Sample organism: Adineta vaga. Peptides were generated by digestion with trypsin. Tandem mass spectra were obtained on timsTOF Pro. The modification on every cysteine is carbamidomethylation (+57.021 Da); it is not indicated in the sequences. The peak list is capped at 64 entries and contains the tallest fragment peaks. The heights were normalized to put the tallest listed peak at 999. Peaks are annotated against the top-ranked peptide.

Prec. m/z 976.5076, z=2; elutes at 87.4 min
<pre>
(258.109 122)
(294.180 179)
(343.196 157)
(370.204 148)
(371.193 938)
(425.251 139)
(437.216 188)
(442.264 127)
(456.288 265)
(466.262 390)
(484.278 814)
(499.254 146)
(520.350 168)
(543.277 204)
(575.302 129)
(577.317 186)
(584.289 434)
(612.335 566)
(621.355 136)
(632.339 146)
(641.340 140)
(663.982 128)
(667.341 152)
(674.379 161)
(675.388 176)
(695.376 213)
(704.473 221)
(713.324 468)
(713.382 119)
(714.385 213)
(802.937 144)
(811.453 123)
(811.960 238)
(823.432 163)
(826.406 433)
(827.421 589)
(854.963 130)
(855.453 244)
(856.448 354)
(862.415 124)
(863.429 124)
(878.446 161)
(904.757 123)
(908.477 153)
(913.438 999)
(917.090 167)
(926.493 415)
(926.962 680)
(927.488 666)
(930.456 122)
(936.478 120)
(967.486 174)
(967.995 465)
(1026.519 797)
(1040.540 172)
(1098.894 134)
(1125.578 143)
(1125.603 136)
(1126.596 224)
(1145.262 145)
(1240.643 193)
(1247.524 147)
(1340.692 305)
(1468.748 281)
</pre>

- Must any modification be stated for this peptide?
  No.

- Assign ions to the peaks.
  258.109 (internal EQ); 343.196 (a3); 371.193 (b3); 437.216 (y3); 466.262 (b4-H2O); 484.278 (b4); 499.254 (internal EQLQ); 584.289 (y4); 612.335 (b5); 695.376 (b6-H2O); 713.324 (y5); 713.382 (b6); 826.406 (y6); 827.421 (b7); 855.453 (y14²⁺); 908.477 (b8-H2O); 913.438 (y7); 926.493 (b8); 967.486 (p-H2O²⁺); 967.995 (p-NH3²⁺); 1026.519 (y8); 1125.603 (y9); 1126.596 (b10); 1340.692 (y11); 1468.748 (y12)

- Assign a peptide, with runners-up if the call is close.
  1. IEQLQTNVLSLEFFDR: 99%

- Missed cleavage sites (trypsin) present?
  No missed sites.

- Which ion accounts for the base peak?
  Peak at m/z 913.438, assigned y7: the last 7 residues (SLEFFDR), charge 1+.